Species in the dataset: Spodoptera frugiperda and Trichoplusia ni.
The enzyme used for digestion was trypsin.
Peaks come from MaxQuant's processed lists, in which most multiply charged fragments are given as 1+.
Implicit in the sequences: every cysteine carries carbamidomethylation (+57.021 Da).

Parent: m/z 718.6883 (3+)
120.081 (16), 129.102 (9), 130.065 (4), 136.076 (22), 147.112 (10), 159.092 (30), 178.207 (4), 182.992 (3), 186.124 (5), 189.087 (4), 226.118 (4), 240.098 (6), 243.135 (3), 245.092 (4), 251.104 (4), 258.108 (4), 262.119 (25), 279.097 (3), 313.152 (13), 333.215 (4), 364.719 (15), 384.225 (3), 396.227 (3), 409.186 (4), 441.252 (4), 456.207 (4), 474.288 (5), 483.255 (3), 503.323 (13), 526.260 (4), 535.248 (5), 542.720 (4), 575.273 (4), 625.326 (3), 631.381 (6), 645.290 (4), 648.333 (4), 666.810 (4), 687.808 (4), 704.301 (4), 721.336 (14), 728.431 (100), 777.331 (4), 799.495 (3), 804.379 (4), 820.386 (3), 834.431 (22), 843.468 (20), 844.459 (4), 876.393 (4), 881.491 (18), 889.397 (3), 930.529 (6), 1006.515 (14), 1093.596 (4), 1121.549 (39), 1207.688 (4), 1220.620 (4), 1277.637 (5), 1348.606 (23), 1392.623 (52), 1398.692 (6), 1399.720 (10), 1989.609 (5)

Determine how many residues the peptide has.
A total of 19 residues.

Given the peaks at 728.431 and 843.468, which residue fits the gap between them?
The two peaks differ by 115.037; this matches aspartate (D), residue mass 115.027.

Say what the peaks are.
147.112 [y1 +K] | 333.215 [y3 +SV] | 503.323 [y5 +GL] | 631.381 [y6 +Q] | 728.431 [y7 +P] | 364.719 [y7^2] | 843.468 [y8 +D] | 1006.515 [y9 +Y] | 1121.549 [y10 +D] | 1220.620 [y11 +V] | 262.119 [b2 +FN] | 409.186 [b3 +F] | 721.336 [b6 +PTN] | 820.386 [b7 +V] | 129.102 [y1-H2O] | 245.092 [b2-NH3] | 704.301 [b6-NH3] | 226.118 [internal PQ] | 251.104 [internal DY-CO] | 279.097 [internal DY] | 313.152 [internal PTN] | 396.227 [internal PQGL] | 483.255 [internal PQGLS] | 526.260 [internal PTNVN] | 120.081 [Imm-F] | 136.076 [Imm-Y]

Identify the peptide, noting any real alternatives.
FNFPTNVNVDYDPQGLSVK (prob. 0.99)